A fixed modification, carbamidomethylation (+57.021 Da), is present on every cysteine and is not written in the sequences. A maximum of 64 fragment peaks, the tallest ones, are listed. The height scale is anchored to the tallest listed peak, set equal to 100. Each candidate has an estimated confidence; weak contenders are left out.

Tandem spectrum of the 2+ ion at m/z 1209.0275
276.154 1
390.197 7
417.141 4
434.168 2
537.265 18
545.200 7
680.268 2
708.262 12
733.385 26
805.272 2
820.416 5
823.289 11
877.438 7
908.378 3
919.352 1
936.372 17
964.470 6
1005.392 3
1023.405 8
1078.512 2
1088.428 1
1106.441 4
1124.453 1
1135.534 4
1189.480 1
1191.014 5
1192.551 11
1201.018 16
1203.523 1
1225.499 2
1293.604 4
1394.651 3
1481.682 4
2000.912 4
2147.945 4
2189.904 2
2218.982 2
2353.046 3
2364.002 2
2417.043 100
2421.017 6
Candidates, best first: {"[+27.9949]-GEAMQYDLSTTGGNSGSPVFNEK": 0.85}
Molecular formula: C101H153N27O40S; Calculated monoisotopic mass: 2416.0489 Da; Error: -3.5 ppm; Intensity explained: 86%; Bonds covered: 17 of 22; Protein's organism: Staphylococcus aureus; Measured neutral mass: 2416.040 Da; Order taken from the database: G1-M4, P18-V19, E22-K23
Peak assignments:
276.154 1 y2
390.197 7 y3
417.141 4 b4
434.168 2 unknown
537.265 18 y4
545.200 7 b5
680.268 2 a6
708.262 12 b6
733.385 26 y6
805.272 2 b7-H2O
820.416 5 y7
823.289 11 b7
877.438 7 y8
908.378 3 a8
919.352 1 b8-NH3
936.372 17 b8
964.470 6 y9
1005.392 3 b9-H2O
1023.405 8 b9
1078.512 2 y10
1088.428 1 unknown
1106.441 4 b10-H2O
1124.453 1 b10
1135.534 4 y11
1189.480 1 unknown
1191.014 5 unknown
1192.551 11 y12
1201.018 16 unknown
1203.523 1 unknown
1225.499 2 b11
1293.604 4 y13
1394.651 3 y14
1481.682 4 y15
2000.912 4 y19
2147.945 4 unknown
2189.904 2 unknown
2218.982 2 unknown
2353.046 3 unknown
2364.002 2 unknown
2417.043 100 prec
2421.017 6 unknown

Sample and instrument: The specimen is from Rattus norvegicus. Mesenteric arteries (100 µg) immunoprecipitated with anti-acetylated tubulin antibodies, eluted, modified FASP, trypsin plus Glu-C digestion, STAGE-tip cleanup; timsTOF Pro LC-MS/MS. Protease used: trypsin. Analysis was carried out on timsTOF Pro. Charge deconvolution was applied to those fragments whose charge was readable.